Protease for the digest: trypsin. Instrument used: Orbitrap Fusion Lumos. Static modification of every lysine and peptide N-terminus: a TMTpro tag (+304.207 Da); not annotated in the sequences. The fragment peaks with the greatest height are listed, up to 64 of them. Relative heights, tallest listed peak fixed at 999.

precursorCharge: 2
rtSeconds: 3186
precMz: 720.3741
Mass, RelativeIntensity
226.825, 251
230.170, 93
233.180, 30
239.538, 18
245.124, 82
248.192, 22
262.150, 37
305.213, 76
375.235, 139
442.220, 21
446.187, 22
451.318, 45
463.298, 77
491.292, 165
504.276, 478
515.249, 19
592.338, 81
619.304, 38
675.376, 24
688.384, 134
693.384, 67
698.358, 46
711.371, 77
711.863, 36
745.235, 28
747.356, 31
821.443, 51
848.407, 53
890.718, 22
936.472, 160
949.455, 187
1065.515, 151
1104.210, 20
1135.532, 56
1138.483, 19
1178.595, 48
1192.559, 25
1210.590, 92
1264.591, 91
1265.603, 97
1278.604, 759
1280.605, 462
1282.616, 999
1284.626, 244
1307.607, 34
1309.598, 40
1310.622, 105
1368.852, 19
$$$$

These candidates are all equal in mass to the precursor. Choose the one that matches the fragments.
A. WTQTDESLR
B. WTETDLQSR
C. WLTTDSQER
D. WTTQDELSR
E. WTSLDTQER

D, WTTQDELSR. The number of matched b and y ions is 10 for A, 6 for B, 2 for C, 14 for D and 4 for E.

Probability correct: 99%
Ion assignments: y2 = 262.15, y3 = 375.24, y4 = 504.28, y5 = 619.30, y6 = 747.36, y7 = 848.41, y8 = 949.46, b1 = 491.29, b2 = 592.34, b3 = 693.38, b4 = 821.44, b5 = 936.47, b6 = 1065.52, b7 = 1178.60, y2-NH3 = 245.12, b3-H2O = 675.38, a1 = 463.30, parent-H2O 2+ = 711.37, parent-NH3 2+ = 711.86, internal TTQD = 446.19, tag ion = 305.21